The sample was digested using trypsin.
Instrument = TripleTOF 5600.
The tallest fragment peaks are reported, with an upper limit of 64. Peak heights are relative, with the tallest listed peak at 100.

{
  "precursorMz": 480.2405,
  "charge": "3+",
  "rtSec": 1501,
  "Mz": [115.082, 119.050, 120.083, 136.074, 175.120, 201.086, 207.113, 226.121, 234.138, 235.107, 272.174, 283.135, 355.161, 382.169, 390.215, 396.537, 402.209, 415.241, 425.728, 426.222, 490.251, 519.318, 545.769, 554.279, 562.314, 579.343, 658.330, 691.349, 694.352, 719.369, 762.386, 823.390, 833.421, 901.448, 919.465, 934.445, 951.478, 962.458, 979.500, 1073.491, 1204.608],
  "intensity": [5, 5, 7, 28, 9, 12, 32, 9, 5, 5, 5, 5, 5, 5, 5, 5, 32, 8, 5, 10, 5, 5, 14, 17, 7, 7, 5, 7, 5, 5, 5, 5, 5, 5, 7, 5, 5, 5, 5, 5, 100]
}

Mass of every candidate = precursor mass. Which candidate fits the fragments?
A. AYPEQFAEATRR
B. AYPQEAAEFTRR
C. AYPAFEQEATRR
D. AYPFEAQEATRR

Selected: B, AYPQEAAEFTRR.

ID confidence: 99%
Fragment annotation:
ion	m/z
y10	1204.608
y10³⁺	402.209
a2	207.113
immonium Y	136.074
y9²⁺	554.279
y9-NH3²⁺	545.769
int(EA)	201.086
y1	175.120
int(PQ)	226.121
y3-NH3	415.241
y4	579.343
immonium F	120.083
y4-NH3	562.314
y5-NH3	691.349
y7²⁺	425.728
y8	979.500
b2	235.107
int(PQE)	355.161
y6²⁺	390.215
y8²⁺	490.251
y6-NH3	762.386
y7-NH3	833.421
y8-NH3	962.458